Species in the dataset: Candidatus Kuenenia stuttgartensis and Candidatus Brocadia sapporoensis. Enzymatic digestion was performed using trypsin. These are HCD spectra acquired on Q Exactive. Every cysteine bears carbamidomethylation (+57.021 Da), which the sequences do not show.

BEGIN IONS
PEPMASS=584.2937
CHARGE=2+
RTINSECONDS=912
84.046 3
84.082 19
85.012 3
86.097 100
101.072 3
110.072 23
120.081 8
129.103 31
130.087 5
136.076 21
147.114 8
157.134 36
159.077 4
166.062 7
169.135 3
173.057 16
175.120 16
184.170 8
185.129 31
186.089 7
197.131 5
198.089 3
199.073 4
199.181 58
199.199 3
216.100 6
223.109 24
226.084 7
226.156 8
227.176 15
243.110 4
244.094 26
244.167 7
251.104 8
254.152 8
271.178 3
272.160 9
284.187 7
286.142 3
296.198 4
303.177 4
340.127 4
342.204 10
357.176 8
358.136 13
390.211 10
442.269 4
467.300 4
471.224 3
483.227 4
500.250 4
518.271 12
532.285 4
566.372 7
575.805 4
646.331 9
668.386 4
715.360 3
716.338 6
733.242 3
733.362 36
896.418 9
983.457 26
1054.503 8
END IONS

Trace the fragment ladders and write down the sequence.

Precursor: m/z 584.2937; charge: 2+; neutral mass: 1166.573 Da.

y-ion ladder, read starting at the C-terminus, from H2O plus a proton (19.018):
y1 175.120: +156.102 = R
y2 303.177: +128.057 = Q
y3 390.211: +87.034 = S
y4 518.271: +128.060 = Q
y5 646.331: +128.060 = Q
y6 733.362: +87.031 = S
y7 896.418: +163.056 = Y
y8 983.457: +87.039 = S
y9 1054.503: +71.046 = A
The gap from the last y ion to the whole peptide (MH+) is 113.08, which corresponds to L/I

Reading from the N-terminal end, the b series starts at a proton (1.007):
b2 185.129: +184.122 = a gap consistent with A + L/I
b3 272.160: +87.031 = S

Sequence matched: LASYSQQSQR (theoretical mass 1166.568 Da). The mass differences alone cannot distinguish L from I.

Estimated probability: 99%
Marked peaks: 86.10 (imm. L/I) | 157.13 (a2) | 733.36 (y6) | 185.13 (b2) | 983.46 (y8) | 223.11 (internal SY-CO) | 136.08 (imm. Y) | 175.12 (y1) | 518.27 (y4) | 390.21 (y3) | 896.42 (y7) | 646.33 (y5) | 272.16 (b3) | 1054.50 (y9) | 251.10 (internal SY) | 254.15 (b3-H2O) | 244.17 (a3) | 216.10 (internal SQ) | 716.34 (y6-NH3) | 483.23 (y8-H2O(2+)) | 303.18 (y2) | 159.08 (internal AS) | 84.05 (imm. Q-NH3) | 101.07 (imm. Q) | 198.09 (internal SQ-H2O)